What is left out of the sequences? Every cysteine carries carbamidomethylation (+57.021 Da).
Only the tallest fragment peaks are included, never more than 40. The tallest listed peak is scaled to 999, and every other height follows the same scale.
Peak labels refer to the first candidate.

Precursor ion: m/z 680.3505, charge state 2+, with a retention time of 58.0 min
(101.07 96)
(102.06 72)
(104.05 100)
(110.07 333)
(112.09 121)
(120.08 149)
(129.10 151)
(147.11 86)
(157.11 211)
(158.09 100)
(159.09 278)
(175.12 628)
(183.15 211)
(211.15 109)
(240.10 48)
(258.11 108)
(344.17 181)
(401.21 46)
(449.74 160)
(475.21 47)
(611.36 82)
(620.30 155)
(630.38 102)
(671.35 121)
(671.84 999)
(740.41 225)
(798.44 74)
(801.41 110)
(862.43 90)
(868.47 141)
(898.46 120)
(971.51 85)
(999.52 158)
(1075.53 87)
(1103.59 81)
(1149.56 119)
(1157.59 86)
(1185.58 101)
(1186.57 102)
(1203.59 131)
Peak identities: 101.07 is immonium Q, 102.06 is immonium E, 104.05 is immonium M, 112.09 is immonium R-NH3, 157.11 is y1-H2O, 158.09 is y1-NH3, 159.09 is immonium W, 175.12 is y1, 240.10 is int. EQ-H2O, 258.11 is int. EQ, 344.17 is y2-NH3, 475.21 is y3-NH3, 611.36 is b5, 620.30 is y4, 671.35 is p-H2O 2+, 671.84 is p-NH3 2+, 740.41 is b6, 862.43 is y6, 868.47 is b7, 971.51 is a8, 999.52 is b8, 1075.53 is y8, 1157.59 is a9, 1185.58 is b9, 1186.57 is y9-NH3, 1203.59 is y9
Putative peptide: RQNVLEQMWR (confidence 99%)
Mods: none
Mass error: -0.9 ppm
Protein match: NADH-quinone oxidoreductase chain 10 (nqo10, P29922)
Residues: 174-183
Observed mass: 1358.686 Da

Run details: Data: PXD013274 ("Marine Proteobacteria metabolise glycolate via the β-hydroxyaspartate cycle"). organism=Paracoccus denitrificans PD1222. Conditions of this sample: strain: PD1222; material: cells; time: mid-exponential phase; extract: SDS lysate, tryptic peptides (SP3). Proteolysis: trypsin. Source instrument: Q Exactive.